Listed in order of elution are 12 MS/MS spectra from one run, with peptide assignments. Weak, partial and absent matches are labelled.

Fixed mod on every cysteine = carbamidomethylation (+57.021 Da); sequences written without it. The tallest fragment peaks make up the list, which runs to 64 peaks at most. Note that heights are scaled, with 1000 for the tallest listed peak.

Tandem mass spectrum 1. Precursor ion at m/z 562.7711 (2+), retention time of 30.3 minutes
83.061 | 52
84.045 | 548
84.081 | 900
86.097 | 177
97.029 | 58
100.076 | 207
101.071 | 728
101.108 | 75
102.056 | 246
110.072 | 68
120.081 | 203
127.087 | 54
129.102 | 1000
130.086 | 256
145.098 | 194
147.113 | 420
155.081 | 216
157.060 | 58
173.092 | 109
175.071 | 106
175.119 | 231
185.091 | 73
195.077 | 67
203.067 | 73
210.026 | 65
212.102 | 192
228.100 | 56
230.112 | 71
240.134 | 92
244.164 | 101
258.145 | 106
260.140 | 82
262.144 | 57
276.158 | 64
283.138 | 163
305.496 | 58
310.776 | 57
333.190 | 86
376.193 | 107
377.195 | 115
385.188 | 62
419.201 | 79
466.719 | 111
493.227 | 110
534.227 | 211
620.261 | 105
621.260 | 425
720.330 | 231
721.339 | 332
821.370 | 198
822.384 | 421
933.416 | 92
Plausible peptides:
  RFDDSQTQK	likely
Peak assignments:
- y1-H2O, 129.102
- Imm-K-NH3, 84.081
- Imm-Q, 101.071
- Imm-Q-NH3, 84.045
- b5, 621.260
- y1, 147.113
- y1-NH3, 130.086
- b4, 534.227
- Imm-F, 120.081
- y7, 821.370
- y2-NH3, 258.145
- b3, 419.201
- Imm-K, 101.108

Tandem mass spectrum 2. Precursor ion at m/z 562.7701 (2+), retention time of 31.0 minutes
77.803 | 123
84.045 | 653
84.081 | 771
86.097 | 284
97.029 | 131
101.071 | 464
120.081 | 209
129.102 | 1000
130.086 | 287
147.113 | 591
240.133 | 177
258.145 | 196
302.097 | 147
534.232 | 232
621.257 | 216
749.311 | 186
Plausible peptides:
  RFDDSQTQK	probable
Peak assignments:
- y1-H2O, 129.102
- Imm-K-NH3, 84.081
- Imm-Q-NH3, 84.045
- y1, 147.113
- Imm-Q, 101.071
- y1-NH3, 130.086
- b4, 534.232
- b5, 621.257
- Imm-F, 120.081
- y2-NH3, 258.145
- b6, 749.311

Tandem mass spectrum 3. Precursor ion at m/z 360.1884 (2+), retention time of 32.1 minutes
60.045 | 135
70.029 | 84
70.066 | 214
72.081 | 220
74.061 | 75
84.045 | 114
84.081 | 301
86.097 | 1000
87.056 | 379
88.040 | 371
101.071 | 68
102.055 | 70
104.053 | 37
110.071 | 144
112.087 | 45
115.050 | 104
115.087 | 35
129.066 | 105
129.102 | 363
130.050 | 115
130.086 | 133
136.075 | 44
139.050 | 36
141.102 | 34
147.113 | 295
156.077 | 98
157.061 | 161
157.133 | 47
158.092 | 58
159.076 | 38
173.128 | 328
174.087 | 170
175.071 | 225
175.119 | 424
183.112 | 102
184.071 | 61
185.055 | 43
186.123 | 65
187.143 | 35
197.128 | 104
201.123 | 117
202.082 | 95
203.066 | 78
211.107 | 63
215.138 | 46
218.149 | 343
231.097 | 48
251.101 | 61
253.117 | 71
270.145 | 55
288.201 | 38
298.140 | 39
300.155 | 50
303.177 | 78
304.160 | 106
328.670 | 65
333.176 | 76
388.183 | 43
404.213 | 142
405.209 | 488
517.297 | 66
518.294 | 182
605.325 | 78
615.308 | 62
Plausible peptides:
  KDASGNK	unlikely
  NSNAVSK	unlikely
Another sequence also explains some of the peaks.
Peak assignments for the leading candidate:
- y4, 405.209
- Imm-N, 87.056
- Imm-D, 88.040
- y1-H2O, 129.102
- Imm-K-NH3, 84.081
- y1, 147.113
- Imm-S, 60.045
- y1-NH3, 130.086
- y4-NH3, 388.183
- b3-NH3, 298.140

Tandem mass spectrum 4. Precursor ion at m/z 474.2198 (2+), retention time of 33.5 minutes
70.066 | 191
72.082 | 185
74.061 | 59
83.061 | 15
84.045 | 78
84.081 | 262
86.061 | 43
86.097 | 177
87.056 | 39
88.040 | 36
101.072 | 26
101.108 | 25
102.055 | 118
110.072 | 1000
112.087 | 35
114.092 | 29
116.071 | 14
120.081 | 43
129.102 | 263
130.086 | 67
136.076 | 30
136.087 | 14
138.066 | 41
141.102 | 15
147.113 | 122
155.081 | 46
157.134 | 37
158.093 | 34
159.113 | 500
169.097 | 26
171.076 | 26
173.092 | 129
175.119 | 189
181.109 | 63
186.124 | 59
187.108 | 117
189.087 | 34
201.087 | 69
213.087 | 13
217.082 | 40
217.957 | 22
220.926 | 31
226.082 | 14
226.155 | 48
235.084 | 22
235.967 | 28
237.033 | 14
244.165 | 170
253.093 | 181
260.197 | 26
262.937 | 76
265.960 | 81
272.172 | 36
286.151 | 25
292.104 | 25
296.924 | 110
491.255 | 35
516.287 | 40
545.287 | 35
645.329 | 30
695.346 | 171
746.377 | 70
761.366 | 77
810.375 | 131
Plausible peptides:
  HDGFSTQR	likely
Peak assignments:
- Imm-H, 110.072
- y1, 175.119
- b2, 253.093
- y6, 695.346
- y7, 810.375
- Imm-Q-NH3, 84.045
- Imm-T, 74.061
- Imm-F, 120.081
- Imm-D, 88.040
- y4, 491.255
- Imm-R-NH3, 112.087
- y1-NH3, 158.093
- Imm-Q, 101.072
- b3-H2O, 292.104
- y2-NH3, 286.151
- b2-H2O, 235.084

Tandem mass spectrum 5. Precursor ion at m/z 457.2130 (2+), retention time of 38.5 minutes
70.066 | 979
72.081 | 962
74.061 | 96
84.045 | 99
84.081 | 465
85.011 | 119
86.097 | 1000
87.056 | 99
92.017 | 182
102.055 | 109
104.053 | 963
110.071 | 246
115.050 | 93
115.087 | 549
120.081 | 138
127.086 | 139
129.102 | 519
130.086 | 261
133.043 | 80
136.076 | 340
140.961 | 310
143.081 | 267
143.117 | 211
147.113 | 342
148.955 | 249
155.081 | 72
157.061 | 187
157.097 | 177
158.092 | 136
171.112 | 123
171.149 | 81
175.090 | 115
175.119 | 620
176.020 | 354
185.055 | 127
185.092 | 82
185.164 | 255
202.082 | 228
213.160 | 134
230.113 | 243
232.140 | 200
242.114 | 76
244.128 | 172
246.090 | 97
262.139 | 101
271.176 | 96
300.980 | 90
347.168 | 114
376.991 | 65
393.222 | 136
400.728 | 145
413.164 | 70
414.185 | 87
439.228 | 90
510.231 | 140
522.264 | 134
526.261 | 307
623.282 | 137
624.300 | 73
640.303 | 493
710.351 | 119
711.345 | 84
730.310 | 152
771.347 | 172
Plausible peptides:
  AAMNSYTR	probable
Peak assignments:
- Imm-M, 104.053
- y1, 175.119
- a2, 115.087
- y5, 640.303
- Imm-Y, 136.076
- y4, 526.261
- b2, 143.081
- y6, 771.347
- y5-NH3, 623.282
- y1-NH3, 158.092
- Imm-N, 87.056
- Imm-T, 74.061
- y3, 439.228
Probably co-isolated: SPGYYDGR, 2+, precursor 457.70. Ions: b2 185.092, y2 232.140, b3 242.114, y3 347.168, y4 510.231, y6 730.310

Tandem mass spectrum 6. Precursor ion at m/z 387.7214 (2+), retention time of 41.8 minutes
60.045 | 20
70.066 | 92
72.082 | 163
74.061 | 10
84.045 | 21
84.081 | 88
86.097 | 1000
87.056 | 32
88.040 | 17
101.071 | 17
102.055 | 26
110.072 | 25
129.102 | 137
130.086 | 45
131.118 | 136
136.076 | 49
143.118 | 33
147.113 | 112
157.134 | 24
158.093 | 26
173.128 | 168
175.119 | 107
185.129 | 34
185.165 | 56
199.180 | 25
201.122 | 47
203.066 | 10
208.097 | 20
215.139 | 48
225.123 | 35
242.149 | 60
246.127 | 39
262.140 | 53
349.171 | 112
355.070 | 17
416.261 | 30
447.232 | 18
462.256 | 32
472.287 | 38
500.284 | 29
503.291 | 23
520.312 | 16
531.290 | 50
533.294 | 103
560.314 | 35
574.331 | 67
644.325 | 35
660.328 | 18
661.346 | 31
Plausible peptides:
  LQALSDK	likely
  LQAISDK	unlikely
These differ only by I and L, which have the same mass.
Peak assignments for the leading candidate:
- Imm-L/I, 86.097
- LS-CO internal, 173.128
- y1-H2O, 129.102
- y3, 349.171
- y1, 147.113
- y5, 533.294
- Imm-K-NH3, 84.081
- b2, 242.149
- y2, 262.140
- LS internal, 201.122
- y1-NH3, 130.086
- y6-NH3, 644.325
- b2-NH3, 225.123
- AL internal, 185.129
- y4, 462.256
- y6, 661.346
- AL-CO internal, 157.134
- Imm-Q-NH3, 84.045
- Imm-S, 60.045
- Imm-Q, 101.071
- Imm-D, 88.040
- SD internal, 203.066

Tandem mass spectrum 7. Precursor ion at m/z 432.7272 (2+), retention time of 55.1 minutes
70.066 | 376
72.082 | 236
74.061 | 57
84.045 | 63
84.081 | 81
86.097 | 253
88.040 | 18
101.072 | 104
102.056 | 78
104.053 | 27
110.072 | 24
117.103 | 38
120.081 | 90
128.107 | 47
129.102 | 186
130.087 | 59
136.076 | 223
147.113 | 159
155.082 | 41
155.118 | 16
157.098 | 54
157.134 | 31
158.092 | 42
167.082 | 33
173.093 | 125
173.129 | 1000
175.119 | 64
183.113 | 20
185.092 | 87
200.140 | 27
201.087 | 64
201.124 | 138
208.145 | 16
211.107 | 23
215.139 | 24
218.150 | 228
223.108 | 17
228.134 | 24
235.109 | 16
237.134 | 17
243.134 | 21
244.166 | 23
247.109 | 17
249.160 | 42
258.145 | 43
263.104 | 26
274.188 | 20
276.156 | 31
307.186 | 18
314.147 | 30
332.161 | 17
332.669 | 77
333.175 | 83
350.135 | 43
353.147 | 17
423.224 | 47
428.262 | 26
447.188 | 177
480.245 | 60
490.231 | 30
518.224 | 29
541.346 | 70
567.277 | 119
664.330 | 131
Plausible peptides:
  TVPSFDAK	probable
Peak assignments:
- a2, 173.129
- Imm-P, 70.066
- Imm-V, 72.082
- y2, 218.150
- y1-H2O, 129.102
- PSFD internal, 447.188
- y1, 147.113
- b2, 201.124
- y6, 664.330
- y5, 567.277
- Imm-F, 120.081
- PS internal, 185.092
- y3, 333.175
- Imm-K-NH3, 84.081
- y6(2+), 332.669
- y4, 480.245
- y1-NH3, 130.087
- a1, 74.061
- PS-CO internal, 157.098
- SFD internal, 350.135
- PS-H2O internal, 167.082
- PSFDA internal, 518.224
- y2-H2O, 200.140
- FD internal, 263.104
- b2-H2O, 183.113
- Imm-D, 88.040
- PSF internal, 332.161
- SF internal, 235.109

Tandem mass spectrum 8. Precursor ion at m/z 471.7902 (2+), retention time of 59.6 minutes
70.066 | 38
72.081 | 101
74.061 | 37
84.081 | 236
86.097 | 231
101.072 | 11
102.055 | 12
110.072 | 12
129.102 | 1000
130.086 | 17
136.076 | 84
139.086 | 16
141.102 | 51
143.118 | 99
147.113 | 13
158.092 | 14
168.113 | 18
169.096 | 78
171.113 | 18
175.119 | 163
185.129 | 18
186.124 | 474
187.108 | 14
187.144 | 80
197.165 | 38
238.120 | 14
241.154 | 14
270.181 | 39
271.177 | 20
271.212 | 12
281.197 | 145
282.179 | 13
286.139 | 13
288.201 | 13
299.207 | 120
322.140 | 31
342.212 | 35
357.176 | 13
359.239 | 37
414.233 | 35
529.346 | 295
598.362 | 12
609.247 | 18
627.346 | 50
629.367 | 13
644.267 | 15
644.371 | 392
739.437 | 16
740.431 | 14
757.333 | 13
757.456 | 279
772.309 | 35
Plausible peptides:
  GKILNIER	unlikely
Peak assignments:
- b2, 186.124
- y5, 644.371
- y6, 757.456
- Imm-K-NH3, 84.081
- Imm-L/I, 86.097
- y1, 175.119
- b3-H2O, 281.197
- b3, 299.207
- b2-NH3, 169.096
- y5-NH3, 627.346
- b2-H2O, 168.113
- y1-NH3, 158.092
- y6-NH3, 740.431
- NIE internal, 357.176
- b3-NH3, 282.179
- Imm-E, 102.055
- a3, 271.212

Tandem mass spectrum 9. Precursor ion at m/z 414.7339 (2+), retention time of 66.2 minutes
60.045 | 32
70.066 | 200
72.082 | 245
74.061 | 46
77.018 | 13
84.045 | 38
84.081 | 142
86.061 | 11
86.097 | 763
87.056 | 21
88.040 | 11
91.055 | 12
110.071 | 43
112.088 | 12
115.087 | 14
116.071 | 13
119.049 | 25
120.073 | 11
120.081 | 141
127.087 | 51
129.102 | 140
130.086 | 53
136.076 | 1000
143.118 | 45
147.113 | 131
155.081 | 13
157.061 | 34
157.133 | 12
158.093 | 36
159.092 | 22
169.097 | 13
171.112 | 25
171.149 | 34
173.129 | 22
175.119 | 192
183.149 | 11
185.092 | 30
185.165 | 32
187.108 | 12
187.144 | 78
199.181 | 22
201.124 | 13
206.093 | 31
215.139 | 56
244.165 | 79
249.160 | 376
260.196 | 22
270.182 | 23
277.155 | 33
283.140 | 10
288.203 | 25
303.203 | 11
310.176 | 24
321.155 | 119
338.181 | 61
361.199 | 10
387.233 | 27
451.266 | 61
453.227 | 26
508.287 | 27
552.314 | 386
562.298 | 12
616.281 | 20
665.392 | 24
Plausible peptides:
  YLKGGYK	unlikely
Peak assignments:
- Imm-Y, 136.076
- Imm-L/I, 86.097
- y5, 552.314
- a2, 249.160
- Imm-K-NH3, 84.081
- y1-H2O, 129.102
- y1, 147.113
- y1-NH3, 130.086
- b2, 277.155
- y2, 310.176
- y6, 665.392

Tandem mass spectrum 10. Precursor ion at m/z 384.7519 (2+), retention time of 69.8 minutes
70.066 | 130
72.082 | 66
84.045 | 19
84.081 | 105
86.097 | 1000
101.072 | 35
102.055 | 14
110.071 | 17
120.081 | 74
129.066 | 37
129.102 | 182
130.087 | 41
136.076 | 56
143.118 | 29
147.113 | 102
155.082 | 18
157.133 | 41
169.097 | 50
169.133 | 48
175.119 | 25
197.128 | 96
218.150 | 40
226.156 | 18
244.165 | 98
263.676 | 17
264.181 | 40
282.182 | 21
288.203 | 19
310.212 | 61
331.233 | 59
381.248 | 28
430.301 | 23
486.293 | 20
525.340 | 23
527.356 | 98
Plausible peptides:
  AGLPVLAK	probable
Peak assignments:
- Imm-L/I, 86.097
- y1-H2O, 129.102
- Imm-P, 70.066
- Imm-K-NH3, 84.081
- y1, 147.113
- y5, 527.356
- PV internal, 197.128
- Imm-V, 72.082
- LPV internal, 310.212
- y3, 331.233
- PV-CO internal, 169.133
- y1-NH3, 130.087
- y2, 218.150
- y5(2+), 264.181
- b2, 129.066
- a2, 101.072
- PVLA internal, 381.248
- y4, 430.301

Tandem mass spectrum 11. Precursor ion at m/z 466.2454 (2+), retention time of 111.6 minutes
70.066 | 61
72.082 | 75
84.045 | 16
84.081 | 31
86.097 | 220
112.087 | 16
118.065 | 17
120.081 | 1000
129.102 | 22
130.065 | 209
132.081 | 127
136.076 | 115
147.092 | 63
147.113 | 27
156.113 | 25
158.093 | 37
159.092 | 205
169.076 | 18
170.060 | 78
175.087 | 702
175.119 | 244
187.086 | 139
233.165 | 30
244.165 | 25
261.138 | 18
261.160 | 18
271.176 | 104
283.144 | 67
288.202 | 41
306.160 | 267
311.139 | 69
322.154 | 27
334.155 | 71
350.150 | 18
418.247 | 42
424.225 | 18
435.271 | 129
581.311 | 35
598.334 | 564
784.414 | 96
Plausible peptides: unknown

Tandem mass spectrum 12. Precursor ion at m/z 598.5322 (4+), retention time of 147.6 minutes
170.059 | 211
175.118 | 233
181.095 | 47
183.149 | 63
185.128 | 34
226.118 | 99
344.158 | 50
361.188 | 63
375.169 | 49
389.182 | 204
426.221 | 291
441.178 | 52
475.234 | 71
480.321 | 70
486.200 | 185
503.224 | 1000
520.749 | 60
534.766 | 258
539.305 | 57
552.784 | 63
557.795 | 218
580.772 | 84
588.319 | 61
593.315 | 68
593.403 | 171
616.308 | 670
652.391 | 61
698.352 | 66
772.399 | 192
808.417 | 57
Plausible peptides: unassigned

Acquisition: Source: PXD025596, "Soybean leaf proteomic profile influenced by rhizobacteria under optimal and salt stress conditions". Organism: Glycine max. Recorded for this sample: material: leaf; setting: growth chamber, vermiculite; time: 28 days after planting. Protein digestion was performed with trypsin. Instrument: Q Exactive HF.